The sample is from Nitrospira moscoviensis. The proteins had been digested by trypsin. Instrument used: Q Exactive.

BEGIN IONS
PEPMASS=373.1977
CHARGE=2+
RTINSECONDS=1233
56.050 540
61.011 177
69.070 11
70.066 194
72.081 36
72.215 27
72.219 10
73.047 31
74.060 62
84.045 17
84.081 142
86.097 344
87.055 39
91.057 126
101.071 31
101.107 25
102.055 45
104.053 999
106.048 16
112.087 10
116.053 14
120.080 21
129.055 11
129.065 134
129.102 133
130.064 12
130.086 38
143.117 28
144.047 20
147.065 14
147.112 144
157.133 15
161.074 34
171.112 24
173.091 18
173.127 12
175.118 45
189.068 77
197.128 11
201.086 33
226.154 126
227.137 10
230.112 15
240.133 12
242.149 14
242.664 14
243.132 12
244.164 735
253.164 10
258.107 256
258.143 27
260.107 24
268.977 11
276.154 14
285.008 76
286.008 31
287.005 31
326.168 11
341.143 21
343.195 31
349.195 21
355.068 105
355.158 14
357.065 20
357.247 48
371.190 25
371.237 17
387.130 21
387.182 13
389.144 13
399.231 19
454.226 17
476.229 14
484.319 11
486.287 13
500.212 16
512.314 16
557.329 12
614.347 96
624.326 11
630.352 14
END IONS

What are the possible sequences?
MGAEIPK
Reliability: 99%

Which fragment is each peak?
mz,ion
70.066,immonium P
84.045,immonium E-H2O
84.081,immonium K-NH3
86.097,immonium L/I
101.071,internal GA-CO
101.107,immonium K
102.055,immonium E
104.053,immonium M
129.065,internal GA
129.102,y1-H2O
130.086,y1-NH3
147.112,y1
161.074,a2
173.091,internal AE-CO
189.068,b2
201.086,internal AE
226.154,y2-H2O
227.137,y2-NH3
243.132,internal EI
244.164,y2
258.107,internal GAE
260.107,b3
357.247,y3
371.190,internal GAEI
389.144,b4
486.287,y4
557.329,y5
614.347,y6

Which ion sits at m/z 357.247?
Ion y3 is the peak at m/z 357.247: the last 3 residues (IPK), charge 1+.